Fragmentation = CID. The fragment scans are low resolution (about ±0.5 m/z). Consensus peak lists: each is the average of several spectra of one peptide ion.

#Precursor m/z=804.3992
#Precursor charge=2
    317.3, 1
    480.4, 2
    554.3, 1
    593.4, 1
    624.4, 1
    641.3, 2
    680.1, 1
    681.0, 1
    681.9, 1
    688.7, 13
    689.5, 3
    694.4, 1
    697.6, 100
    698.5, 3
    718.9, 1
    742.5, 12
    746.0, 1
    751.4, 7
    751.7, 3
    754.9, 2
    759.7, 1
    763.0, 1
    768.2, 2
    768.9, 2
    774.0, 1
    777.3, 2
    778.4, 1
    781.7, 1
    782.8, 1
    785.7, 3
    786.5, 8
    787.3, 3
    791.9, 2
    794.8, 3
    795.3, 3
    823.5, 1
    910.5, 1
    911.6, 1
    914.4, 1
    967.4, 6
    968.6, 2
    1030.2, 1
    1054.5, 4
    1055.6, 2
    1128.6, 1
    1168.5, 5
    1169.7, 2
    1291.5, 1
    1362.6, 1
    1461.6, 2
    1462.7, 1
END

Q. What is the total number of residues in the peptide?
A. Peptide length = 15 residues.

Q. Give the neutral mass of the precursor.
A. Multiplying (m/z − 1.00728) by 2 gives a neutral mass of 1606.784 Da.

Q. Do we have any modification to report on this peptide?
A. Nope.

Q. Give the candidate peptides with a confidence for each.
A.
  VDPQNSGSETLYAVK (99%)

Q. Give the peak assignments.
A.
m/z 480.4: y4
m/z 688.7: y13-H2O++ or y13-NH3++
m/z 697.6: y13++
m/z 754.9: y14++
m/z 795.3: parent-H2O++
m/z 967.4: y9
m/z 968.6: y9 M+1
m/z 1054.5: y10
m/z 1055.6: y10 M+1
m/z 1168.5: y11
m/z 1169.7: y11 M+1
m/z 1461.6: b14
m/z 1462.7: b14 M+1

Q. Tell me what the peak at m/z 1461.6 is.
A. m/z 1461.6 is due to b14, that is, the first 14 residues (VDPQNSGSETLYAV), charge 1+.

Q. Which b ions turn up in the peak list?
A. b14.

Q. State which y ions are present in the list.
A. y4, y9, y10, y11, y13 and y14.

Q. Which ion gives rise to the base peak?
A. The signal at m/z 697.6 is annotated y13++: the last 13 residues (PQNSGSETLYAVK), charge 2+.